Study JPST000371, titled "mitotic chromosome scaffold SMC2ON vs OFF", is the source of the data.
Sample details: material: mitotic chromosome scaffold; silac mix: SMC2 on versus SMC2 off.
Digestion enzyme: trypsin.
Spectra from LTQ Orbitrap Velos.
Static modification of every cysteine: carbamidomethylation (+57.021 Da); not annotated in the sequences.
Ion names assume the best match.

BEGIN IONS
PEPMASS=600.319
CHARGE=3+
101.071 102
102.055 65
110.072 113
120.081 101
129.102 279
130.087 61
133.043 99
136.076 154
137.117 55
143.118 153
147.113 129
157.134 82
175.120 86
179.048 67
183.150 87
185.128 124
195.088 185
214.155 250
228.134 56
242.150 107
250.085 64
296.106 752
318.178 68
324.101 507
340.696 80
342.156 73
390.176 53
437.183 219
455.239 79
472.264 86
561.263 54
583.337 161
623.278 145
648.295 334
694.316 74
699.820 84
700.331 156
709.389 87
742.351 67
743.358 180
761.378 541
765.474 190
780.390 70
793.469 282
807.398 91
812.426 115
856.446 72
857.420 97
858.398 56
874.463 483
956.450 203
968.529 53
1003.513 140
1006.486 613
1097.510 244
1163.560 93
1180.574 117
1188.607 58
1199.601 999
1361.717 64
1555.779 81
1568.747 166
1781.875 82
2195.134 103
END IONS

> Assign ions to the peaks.
  147.113 y1
  780.390 y6
  1006.486 y8
  455.239 b4
  583.337 b5
  340.696 b6++
  793.469 b7
  1361.717 b12
  129.102 y1-H2O
  130.087 y1-NH3
  1199.601 y10-NH3
  765.474 a7
  101.071 imm(Q)
  102.055 imm(E)
  136.076 imm(Y)

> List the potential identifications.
{"RSPNKPLPELNDQYK": 0.99}

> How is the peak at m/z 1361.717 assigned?
Peak m/z 1361.717 -> b12: the first 12 residues (RSPNKPLPELND), charge 1+.

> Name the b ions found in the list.
b4, b5, b6, b7 and b12.